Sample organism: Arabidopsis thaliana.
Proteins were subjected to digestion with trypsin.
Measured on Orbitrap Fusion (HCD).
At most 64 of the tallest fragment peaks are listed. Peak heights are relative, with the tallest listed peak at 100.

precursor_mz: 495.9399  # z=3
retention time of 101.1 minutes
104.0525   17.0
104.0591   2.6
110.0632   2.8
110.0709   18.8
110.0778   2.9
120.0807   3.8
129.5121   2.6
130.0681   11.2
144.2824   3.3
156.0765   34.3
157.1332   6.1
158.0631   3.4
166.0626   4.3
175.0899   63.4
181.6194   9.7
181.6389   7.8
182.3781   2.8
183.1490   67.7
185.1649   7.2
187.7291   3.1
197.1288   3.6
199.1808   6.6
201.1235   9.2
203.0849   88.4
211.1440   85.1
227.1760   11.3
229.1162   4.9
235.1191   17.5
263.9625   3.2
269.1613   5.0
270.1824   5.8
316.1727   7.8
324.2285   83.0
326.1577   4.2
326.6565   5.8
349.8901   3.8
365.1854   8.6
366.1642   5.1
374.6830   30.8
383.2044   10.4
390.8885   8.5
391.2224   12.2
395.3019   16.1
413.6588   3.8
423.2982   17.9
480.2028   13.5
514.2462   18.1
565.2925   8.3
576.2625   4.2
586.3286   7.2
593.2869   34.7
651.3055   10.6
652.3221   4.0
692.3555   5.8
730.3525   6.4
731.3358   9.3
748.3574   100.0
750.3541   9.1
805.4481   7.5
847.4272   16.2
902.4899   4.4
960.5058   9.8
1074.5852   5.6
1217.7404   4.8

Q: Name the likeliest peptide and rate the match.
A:
1. MAIPLLVPHMNLH: secure

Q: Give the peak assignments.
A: y(1) = 156.0765 | y(2) = 269.1613 | y(3) = 383.2044 | y(4) = 514.2462 | y(5) = 651.3055 | y(5)++ = 326.1577 | y(6) = 748.3574 | y(6)++ = 374.6830 | y(7) = 847.4272 | y(8) = 960.5058 | y(10)+++ = 390.8885 | b(2) = 203.0849 | b(3) = 316.1727 | y(6)-NH3 = 731.3358 | a(2) = 175.0899 | int. IP-CO = 183.1490 | int. VP = 197.1288 | int. LL-CO = 199.1808 | int. IP = 211.1440 | int. LL = 227.1760 | int. PH = 235.1191 | int. IPL = 324.2285 | int. PLLV = 423.2982 | int. PHMN = 480.2028 | int. PHMNL = 593.2869 | imm. M = 104.0525 | imm. H = 110.0709 | y(10)+++ iso1 = 391.2224